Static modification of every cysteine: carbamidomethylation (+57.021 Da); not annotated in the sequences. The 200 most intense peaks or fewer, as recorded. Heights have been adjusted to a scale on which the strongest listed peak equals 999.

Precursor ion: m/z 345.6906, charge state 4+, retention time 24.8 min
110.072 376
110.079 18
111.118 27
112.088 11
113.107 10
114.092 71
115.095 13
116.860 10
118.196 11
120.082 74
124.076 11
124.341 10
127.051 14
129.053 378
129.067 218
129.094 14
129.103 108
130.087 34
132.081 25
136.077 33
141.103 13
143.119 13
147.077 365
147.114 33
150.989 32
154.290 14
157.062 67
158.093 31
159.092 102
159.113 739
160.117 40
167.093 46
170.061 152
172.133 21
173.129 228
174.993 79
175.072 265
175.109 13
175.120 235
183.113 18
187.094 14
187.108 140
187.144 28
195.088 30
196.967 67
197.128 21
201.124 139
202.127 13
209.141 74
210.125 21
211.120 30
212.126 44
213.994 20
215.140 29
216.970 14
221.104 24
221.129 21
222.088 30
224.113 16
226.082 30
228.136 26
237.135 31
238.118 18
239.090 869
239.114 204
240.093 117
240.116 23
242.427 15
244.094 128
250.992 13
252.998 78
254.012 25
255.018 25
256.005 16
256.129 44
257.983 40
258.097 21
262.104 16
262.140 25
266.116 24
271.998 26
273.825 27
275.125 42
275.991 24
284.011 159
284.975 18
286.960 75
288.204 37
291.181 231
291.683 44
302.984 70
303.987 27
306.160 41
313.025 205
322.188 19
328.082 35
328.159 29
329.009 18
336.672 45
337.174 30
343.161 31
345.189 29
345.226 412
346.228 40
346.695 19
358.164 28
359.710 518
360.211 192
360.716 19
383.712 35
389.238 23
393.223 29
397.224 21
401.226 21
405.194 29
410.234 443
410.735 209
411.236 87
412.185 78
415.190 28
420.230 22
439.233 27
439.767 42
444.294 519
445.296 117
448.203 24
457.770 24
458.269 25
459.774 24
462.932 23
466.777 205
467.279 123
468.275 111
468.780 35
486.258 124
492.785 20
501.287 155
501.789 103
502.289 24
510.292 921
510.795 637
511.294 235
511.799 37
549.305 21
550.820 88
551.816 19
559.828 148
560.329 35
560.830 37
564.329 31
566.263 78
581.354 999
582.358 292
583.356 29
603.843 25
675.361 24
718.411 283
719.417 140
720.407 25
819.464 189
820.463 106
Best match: SSSVSLTHHVGLR - confident
Mods: none | Molecular formula: C58H98N20O19 | Calculated monoisotopic mass: 1378.7317 Da | Precursor mass error: +1.1 ppm | From protein: cGMP-inhibited 3',5'-cyclic phosphodiesterase 3B (PDE3B, Q13370) | Residues: 493-505 | Protein's organism: Homo sapiens | Order not shown by the fragments: V10-G11
Assignments:
175.120 y1
288.204 y2
444.294 y4
581.354 y5
291.181 y5^2
718.411 y6
359.710 y6^2
819.464 y7
410.234 y7^2
273.825 y7^3
466.777 y8^2
510.292 y9^2
559.828 y10^2
175.072 b2
262.104 b3
448.203 b5
158.093 y1-NH3
564.329 y5-NH3
401.226 y7-H2O^2
457.770 y8-H2O^2
501.287 y9-H2O^2
550.820 y10-H2O^2
157.062 b2-H2O
244.094 b3-H2O
343.161 b4-H2O
147.077 a2
159.113 int(SV-CO)
173.129 int(SL-CO)
183.113 int(SL-H2O)
187.108 int(SV)
187.144 int(LT-CO)
197.128 int(LT-H2O)
201.124 int(SL)
209.141 int(HV-CO)
211.120 int(TH-CO)
215.140 int(LT)
221.104 int(TH-H2O)
237.135 int(HV)
239.114 int(TH)
275.125 int(HH)
439.233 int(SLTH)
110.072 H immonium
112.088 R-NH3 immonium
160.117 int(SV-CO) M+1
202.127 int(SL) M+1
240.116 int(TH) M+1
291.683 y5^2 M+1
360.211 y6^2 M+1
360.716 y6^2 M+2
410.735 y7^2 M+1
411.236 y7^2 M+2
445.296 y4 M+1
458.269 y8-H2O^2 M+1
467.279 y8^2 M+1
501.789 y9-H2O^2 M+1
502.289 y9-H2O^2 M+2
510.795 y9^2 M+1
511.294 y9^2 M+2
511.799 y9^2 M+3
560.329 y10^2 M+1
560.830 y10^2 M+2
582.358 y5 M+1
583.356 y5 M+2
719.417 y6 M+1
820.463 y7 M+1

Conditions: Organism: Homo sapiens. Peptides were produced with trypsin as the protease. The data were collected using HCD fragmentation.